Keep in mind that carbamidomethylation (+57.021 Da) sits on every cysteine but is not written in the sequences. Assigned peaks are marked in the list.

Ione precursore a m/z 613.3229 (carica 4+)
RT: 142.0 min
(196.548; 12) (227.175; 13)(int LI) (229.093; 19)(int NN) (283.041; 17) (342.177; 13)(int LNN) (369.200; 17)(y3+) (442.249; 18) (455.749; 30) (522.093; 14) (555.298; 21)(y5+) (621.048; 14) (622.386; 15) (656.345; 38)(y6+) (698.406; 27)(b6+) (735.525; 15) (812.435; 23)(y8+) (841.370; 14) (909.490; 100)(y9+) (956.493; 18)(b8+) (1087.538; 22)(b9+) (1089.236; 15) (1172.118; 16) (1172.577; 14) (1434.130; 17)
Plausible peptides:
* KLIEDVEEMLNNLPGVTSVHGR [high]
Chemical formula: C105H176N30O35S; Calculated monoisotopic mass: 2449.2635 Da; Error: -0.4 ppm; Intensity explained: 60%; Backbone bonds with an ion: 8 of 21; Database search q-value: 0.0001; Protein's organism: Sparus aurata; Neutral mass: 2449.262 Da

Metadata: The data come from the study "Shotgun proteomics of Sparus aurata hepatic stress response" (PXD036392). Species sampled: Sparus aurata. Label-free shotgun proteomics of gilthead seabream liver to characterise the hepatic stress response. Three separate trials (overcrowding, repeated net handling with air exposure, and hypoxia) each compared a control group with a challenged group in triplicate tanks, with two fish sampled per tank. Conditions of this sample: material: liver; trial: overcrowding; time: 54 days. Enzyme: trypsin. MS instrument: Q Exactive.